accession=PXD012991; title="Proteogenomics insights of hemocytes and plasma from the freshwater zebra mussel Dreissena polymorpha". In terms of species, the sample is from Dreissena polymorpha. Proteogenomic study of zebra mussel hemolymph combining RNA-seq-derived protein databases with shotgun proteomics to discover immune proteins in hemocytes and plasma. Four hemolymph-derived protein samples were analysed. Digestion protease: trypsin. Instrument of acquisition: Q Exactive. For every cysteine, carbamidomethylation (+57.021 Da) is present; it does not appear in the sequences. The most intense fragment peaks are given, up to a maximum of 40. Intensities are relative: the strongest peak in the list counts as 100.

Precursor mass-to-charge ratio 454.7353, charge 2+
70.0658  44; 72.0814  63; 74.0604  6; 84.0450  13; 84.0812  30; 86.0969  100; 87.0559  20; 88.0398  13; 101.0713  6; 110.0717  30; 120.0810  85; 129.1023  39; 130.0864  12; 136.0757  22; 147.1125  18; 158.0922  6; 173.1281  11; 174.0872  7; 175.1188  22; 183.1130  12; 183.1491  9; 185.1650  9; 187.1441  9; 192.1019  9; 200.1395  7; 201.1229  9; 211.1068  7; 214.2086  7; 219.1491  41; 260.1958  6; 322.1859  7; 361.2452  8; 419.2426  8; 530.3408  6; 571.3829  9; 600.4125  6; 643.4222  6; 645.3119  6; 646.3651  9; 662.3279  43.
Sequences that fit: {"FVNEIMR": "70%", "FVNELMR": "15%"}
Peak annotations for the leading candidate:
70.0658  44 [none]; 72.0814  63 [imm V]; 74.0604  6 [none]; 84.0450  13 [imm E-H2O]; 84.0812  30 [none]; 86.0969  100 [imm L/I]; 87.0559  20 [imm N]; 88.0398  13 [none]; 101.0713  6 [none]; 110.0717  30 [none]; 120.0810  85 [imm F]; 129.1023  39 [none]; 130.0864  12 [none]; 136.0757  22 [none]; 147.1125  18 [none]; 158.0922  6 [y1-NH3]; 173.1281  11 [none]; 174.0872  7 [none]; 175.1188  22 [y1]; 183.1130  12 [none]; 183.1491  9 [none]; 185.1650  9 [none]; 187.1441  9 [none]; 192.1019  9 [none]; 200.1395  7 [none]; 201.1229  9 [none]; 211.1068  7 [none]; 214.2086  7 [none]; 219.1491  41 [a2]; 260.1958  6 [none]; 322.1859  7 [none]; 361.2452  8 [none]; 419.2426  8 [y3]; 530.3408  6 [none]; 571.3829  9 [none]; 600.4125  6 [none]; 643.4222  6 [none]; 645.3119  6 [y5-NH3]; 646.3651  9 [none]; 662.3279  43 [y5].